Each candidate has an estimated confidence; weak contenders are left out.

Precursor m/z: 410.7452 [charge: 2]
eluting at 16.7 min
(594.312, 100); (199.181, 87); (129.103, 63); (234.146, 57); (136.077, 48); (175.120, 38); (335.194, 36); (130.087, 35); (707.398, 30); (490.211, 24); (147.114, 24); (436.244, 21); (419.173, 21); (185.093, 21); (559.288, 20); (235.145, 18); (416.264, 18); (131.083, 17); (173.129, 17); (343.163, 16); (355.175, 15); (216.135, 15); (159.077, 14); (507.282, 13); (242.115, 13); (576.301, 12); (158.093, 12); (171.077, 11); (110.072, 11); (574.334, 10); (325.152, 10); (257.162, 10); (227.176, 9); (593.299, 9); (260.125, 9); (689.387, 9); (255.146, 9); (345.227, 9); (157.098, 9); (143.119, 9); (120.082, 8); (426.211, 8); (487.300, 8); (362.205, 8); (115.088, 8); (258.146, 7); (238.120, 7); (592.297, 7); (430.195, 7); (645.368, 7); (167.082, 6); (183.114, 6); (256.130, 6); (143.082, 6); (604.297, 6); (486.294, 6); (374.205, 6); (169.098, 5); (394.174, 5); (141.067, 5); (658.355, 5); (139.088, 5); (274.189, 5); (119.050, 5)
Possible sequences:
  ILSATTSK, 99%
Modified residues: none
Explained intensity: 53%
Cleavages seen: 7 of 7
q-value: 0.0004
Taxon: Homo sapiens
Precursor neutral mass: 819.476 Da
Order not shown by the fragments: none
Interpreted peaks: y1-H2O at 129.103 | y1-NH3 at 130.087 | int SA-CO at 131.083 | int SA-H2O at 141.067 | y1 at 147.114 | int SA at 159.077 | a2 at 199.181 | y2-H2O at 216.135 | b2 at 227.176 | y2 at 234.146 | int SAT-H2O at 242.115 | int SAT at 260.125 | y3 at 335.194 | y4 at 436.244 | b5 at 486.294 | y5 at 507.282 | y6-H2O at 576.301 | y6 at 594.312 | y7-H2O at 689.387 | y7 at 707.398

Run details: Sampled organism(s): Homo sapiens. Sample conditions: material: post-mortem brain sections (striatum and midbrain, pooled); extract: streptavidin bead capture of BAR-biotinylated proteins. The peptides come from proteins digested with trypsin. Mass spectrometer: Orbitrap Fusion. Fragmentation method: HCD.